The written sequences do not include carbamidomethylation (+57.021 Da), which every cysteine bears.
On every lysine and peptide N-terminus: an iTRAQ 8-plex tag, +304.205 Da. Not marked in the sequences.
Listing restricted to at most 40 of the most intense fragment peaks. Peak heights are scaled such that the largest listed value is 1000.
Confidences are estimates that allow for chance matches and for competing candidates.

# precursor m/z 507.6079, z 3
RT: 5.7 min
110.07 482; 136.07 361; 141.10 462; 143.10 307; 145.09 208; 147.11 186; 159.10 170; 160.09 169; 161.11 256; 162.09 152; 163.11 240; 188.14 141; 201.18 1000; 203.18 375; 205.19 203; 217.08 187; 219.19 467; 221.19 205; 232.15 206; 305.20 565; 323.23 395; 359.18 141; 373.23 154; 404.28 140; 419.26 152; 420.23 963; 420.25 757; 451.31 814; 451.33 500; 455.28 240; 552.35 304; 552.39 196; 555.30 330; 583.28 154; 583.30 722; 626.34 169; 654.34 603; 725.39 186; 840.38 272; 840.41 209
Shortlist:
1. DYAADETK (confident)
Chemical formula: C52[13C]14H105N15[15N]2O23; Calculated mass: 1519.7980 Da; Precursor mass error: +2.6 ppm; Intensity explained: 28%; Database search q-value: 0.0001; From protein: Glucosidase 2 subunit beta (Ahy_B04g070545, A0A444ZHJ4); Residues: 248-255; Residues whose order the peaks leave open: T7-K8
Fragment assignments:
136.07 imm Y
420.23 b1
552.35 y2
555.30 a2
583.30 b2
626.34 a3
654.34 b3
725.39 b4
840.41 b5

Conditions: The sample under study is from Arachis hypogaea. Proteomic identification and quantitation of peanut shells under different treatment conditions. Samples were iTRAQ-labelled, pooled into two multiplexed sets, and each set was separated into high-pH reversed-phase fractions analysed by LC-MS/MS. The sample: run type: fraction series; material: shell; extract: high-pH reversed-phase peptide fraction; itraq channels: mixed treatment conditions. Digestion enzyme: trypsin. Instrument of acquisition: TripleTOF 5600.